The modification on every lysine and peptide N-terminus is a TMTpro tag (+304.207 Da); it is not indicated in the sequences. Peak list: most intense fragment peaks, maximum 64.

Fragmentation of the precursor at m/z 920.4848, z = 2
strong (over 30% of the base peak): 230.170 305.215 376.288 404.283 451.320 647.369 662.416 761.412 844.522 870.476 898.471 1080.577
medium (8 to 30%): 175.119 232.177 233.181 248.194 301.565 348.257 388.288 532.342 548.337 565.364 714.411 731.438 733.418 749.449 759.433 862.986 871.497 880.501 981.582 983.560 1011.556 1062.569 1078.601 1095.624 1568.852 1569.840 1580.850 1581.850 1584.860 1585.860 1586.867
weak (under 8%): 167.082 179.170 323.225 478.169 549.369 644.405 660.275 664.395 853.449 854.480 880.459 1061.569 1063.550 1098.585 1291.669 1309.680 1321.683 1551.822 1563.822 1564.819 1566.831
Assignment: VQDNHLS(ph)PNK (0.99)
Elemental formula: C64[13C]14H129N18[15N]4O26P
Error: +0.7 ppm
Cleavages seen: 9 of 9
Protein's organism: Mus musculus
Peak assignments:
y(1) 451.320
y(2) 565.364
y(3) 662.416
b(1) 404.283
b(2) 532.342
b(3) 647.369
b(4) 761.412
b(5) 898.471
b(6) 1011.556
y(2)-NH3 548.337
y(3)-H2O 644.405
y(4)-H3PO4 731.438
y(5)-H3PO4 844.522
y(6)-H3PO4 981.582
y(7)-H3PO4 1095.624
b(5)-H2O 880.459
b(7)-H3PO4 1080.577
b(9)-H3PO4 1291.669
a(1) 376.288
a(4) 733.418
a(5) 870.476
a(6) 983.560
precursor-H3PO4 2+ 871.497
whole tag 305.215

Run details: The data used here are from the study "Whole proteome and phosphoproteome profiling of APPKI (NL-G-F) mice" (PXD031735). Sample from Mus musculus. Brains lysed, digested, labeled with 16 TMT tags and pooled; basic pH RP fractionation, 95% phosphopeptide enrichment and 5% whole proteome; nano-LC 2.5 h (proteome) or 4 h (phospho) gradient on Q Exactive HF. Recorded for this sample: material: brain. For digestion, trypsin was used. Spectra from Q Exactive HF, fragmentation method HCD.